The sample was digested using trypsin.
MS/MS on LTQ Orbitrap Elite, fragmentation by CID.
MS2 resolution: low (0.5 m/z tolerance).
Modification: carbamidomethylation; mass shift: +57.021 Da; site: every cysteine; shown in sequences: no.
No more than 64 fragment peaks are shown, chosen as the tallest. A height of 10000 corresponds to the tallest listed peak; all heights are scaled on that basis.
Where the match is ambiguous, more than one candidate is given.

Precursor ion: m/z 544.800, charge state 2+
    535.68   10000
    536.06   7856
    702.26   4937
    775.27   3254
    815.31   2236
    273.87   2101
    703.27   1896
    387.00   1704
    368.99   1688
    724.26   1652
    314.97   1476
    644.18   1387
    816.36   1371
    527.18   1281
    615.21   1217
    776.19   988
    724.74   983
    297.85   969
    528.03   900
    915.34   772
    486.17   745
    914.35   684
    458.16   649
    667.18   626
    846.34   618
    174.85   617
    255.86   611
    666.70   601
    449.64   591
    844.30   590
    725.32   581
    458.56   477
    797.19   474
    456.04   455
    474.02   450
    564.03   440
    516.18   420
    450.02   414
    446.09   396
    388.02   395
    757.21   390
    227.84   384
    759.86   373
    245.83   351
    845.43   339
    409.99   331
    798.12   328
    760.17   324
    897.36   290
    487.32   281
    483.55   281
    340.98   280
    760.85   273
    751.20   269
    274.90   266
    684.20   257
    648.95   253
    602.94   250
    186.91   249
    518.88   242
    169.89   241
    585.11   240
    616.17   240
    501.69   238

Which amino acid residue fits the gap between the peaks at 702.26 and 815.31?
Gap 113.05: leucine or isoleucine (L/I), residue mass 113.08.

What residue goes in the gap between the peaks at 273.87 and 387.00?
Here the gap is 113.13, a match for leucine or isoleucine (L/I) with its residue mass of 113.08.

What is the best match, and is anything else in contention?
1) DGTISEVLVR: confident, 99%

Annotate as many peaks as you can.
{"255.86": "b3-H2O", "273.87": "b3", "368.99": "b4-H2O", "387.00": "b4", "388.02": "b4 13C", "446.09": "a5", "456.04": "b5-H2O", "474.02": "b5", "486.17": "y4", "535.68": "p-H2O++", "585.11": "b6-H2O", "615.21": "y5", "616.17": "y5 13C", "702.26": "y6", "703.27": "y6 13C", "815.31": "y7", "816.36": "y7 13C", "914.35": "b9"}

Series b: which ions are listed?
b3, b4, b5 and b9.

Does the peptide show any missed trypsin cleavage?
Zero.